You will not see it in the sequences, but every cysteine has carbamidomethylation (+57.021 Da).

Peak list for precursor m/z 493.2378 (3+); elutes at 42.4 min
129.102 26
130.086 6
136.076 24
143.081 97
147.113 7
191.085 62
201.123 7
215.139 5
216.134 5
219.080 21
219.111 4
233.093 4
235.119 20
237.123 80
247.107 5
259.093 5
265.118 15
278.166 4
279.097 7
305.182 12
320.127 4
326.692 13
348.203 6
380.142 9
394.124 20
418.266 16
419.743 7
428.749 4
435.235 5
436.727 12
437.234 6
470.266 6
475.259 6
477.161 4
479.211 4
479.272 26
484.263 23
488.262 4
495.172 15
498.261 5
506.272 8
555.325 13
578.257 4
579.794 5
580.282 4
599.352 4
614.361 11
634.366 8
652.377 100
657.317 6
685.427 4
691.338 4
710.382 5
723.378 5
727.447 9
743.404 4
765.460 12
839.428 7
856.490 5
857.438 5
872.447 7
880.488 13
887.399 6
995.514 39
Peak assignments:
* 129.102 = y1-H2O
* 130.086 = y1-NH3
* 136.076 = immonium Y
* 147.113 = y1
* 191.085 = a2
* 201.123 = y2-NH3
* 219.080 = b2
* 233.093 = internal-MT
* 235.119 = internal-PH
* 237.123 = internal-TY-CO
* 247.107 = internal-TY-H2O
* 265.118 = internal-TY
* 278.166 = y5^2+
* 279.097 = internal-YD
* 305.182 = y3
* 320.127 = b3
* 326.692 = y6^2+
* 348.203 = internal-IPH
* 380.142 = internal-TYD
* 394.124 = internal-YDD
* 418.266 = y4
* 435.235 = internal-PHLS
* 495.172 = internal-TYDD
* 498.261 = y9^2+
* 506.272 = internal-PHLSA
* 555.325 = y5
* 578.257 = b10-H2O^2+
* 579.794 = y10^2+
* 634.366 = y6-H2O
* 652.377 = y6
* 765.460 = y7
* 880.488 = y8
* 995.514 = y9
Match: SMTYDDIPHLSAK [99%]
Modifications: none; Molecular formula: C64H100N16O22S; Calculated mass: 1476.6919 Da; Precursor error: -0.2 ppm; Intensity explained: 66%; Bond coverage: 10 of 12; Organism: Homo sapiens

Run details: Sample: Homo sapiens. Note that fragmentation was by HCD.